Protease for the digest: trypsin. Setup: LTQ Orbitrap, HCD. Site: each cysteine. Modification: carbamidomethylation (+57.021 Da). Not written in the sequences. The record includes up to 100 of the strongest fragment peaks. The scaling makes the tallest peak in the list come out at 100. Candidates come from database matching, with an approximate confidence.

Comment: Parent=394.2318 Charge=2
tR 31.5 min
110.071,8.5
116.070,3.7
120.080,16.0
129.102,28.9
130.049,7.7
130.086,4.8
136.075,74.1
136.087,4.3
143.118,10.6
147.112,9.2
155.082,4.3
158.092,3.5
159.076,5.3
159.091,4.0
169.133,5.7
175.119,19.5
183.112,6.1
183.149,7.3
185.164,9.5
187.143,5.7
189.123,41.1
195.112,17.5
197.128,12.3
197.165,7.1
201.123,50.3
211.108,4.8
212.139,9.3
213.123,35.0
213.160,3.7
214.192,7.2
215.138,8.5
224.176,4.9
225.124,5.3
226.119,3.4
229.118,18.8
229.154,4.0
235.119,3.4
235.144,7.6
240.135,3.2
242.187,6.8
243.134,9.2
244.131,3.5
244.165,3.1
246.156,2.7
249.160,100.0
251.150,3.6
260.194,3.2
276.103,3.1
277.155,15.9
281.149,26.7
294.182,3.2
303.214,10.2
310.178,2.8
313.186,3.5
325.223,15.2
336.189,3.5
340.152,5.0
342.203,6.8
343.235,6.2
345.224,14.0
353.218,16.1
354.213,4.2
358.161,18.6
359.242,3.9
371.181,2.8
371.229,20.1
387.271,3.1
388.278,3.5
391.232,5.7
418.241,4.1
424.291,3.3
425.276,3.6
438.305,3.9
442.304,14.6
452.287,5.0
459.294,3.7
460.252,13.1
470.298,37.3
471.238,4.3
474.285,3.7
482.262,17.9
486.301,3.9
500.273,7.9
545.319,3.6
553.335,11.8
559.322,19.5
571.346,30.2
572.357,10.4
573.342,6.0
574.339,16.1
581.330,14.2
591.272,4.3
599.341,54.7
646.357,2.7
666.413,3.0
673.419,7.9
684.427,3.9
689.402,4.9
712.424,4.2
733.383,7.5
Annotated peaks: y2 189.123 | b2 242.187 | b3 371.229 | b4 470.298 | b5 599.341 | b6 712.424 | b2-18 224.176 | b3-18 353.218 | b4-18 452.287 | b5-18 581.330 | a2 214.192 | a3 343.235 | a4 442.304 | a5 571.346 | a6 684.427
Candidates, best first:
1. KIEVELG: 95%
Modifications: none
Bond coverage: 5 of 6
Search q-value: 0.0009